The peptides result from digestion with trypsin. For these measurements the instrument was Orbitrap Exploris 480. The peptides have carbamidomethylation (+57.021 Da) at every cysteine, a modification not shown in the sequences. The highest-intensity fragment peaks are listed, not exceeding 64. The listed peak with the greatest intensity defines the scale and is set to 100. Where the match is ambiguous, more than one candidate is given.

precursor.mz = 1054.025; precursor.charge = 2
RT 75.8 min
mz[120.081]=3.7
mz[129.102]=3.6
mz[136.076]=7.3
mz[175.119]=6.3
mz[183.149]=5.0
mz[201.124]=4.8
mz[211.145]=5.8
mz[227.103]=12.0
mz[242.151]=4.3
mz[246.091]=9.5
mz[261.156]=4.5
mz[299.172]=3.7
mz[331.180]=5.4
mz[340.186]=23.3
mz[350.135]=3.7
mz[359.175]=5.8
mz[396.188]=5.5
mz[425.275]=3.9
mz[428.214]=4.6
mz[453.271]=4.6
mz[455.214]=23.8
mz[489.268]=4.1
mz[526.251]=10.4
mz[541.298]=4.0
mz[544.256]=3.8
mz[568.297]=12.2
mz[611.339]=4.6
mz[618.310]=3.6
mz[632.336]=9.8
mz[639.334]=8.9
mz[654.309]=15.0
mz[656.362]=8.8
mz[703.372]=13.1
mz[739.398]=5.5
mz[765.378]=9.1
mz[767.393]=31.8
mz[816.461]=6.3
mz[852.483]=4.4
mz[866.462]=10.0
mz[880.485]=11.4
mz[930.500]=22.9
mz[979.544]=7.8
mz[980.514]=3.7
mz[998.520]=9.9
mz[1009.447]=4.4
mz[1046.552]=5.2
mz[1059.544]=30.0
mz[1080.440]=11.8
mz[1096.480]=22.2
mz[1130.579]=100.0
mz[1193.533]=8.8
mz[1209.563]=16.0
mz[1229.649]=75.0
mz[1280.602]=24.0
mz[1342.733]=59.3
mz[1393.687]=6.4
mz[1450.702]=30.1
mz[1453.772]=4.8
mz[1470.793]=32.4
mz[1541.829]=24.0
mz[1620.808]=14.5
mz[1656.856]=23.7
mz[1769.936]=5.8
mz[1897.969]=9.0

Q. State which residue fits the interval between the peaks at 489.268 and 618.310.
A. They sit 129.042 apart, and that matches glutamate (E) (residue mass 129.043).

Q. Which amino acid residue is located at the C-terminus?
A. Lysine, written K.

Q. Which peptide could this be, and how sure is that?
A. GGMIQGLGLALSEDFEDLNK - 0.99

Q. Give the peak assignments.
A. [(120.081, "imm(F)"), (129.102, "y1-H2O"), (242.151, "int(GLA)"), (246.091, "b3"), (261.156, "y2"), (299.172, "int(IQG)"), (331.180, "a4"), (359.175, "b4"), (489.268, "y4"), (544.256, "b6"), (618.310, "y5"), (639.334, "b7-H2O"), (765.378, "y6"), (1009.447, "y8"), (1096.480, "y9"), (1209.563, "y10"), (1280.602, "y11"), (1393.687, "y12"), (1450.702, "y13"), (1620.808, "y15")]

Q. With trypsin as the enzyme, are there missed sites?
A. No missed cleavages.